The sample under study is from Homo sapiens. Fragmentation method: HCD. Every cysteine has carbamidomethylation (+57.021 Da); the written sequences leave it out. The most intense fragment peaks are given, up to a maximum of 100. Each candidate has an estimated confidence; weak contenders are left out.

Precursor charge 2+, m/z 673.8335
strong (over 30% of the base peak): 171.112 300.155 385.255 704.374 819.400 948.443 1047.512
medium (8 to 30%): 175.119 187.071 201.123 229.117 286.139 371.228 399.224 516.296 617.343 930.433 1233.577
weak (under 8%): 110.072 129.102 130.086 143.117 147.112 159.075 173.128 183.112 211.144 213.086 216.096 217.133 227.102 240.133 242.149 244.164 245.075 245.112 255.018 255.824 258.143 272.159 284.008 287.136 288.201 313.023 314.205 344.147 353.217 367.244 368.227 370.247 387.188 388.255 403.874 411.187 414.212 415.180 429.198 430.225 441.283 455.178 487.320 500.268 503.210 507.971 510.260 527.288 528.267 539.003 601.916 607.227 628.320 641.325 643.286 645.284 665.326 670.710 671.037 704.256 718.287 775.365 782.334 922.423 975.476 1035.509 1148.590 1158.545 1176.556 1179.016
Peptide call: (+42.01)-EKVEDSTMPIR
How sure: 95%
Close rivals: EK(+42.01)VEDSTMPIR - 5%
Chemical formula: C56H95N15O21S
Error: -1.7 ppm
Bond coverage: 9 of 10
Taxon: Homo sapiens
Neutral mass: 1345.652 Da
Residues the ladder does not order: E1-K2
Assigned peaks under the best match:
- 175.119: y1 +R
- 288.201: y2 +I
- 385.255: y3 +P
- 516.296: y4 +M
- 617.343: y5 +T
- 704.374: y6 +S
- 819.400: y7 +D
- 948.443: y8 +E
- 1047.512: y9 +V
- 300.155: b2 +(+42.01)-EK
- 399.224: b3 +V
- 528.267: b4 +E
- 643.286: b5 +D
- 367.244: y3-H2O
- 368.227: y3-NH3
- 930.433: y8-H2O
- 510.260: b4-H2O
- 272.159: a2
- 371.228: a3
- 500.268: a4
- 665.326: prec-NH3++
- 201.123: internal-VE-CO
- 211.144: internal-PI
- 229.117: internal-VE
- 245.075: internal-ED
- 344.147: internal-VED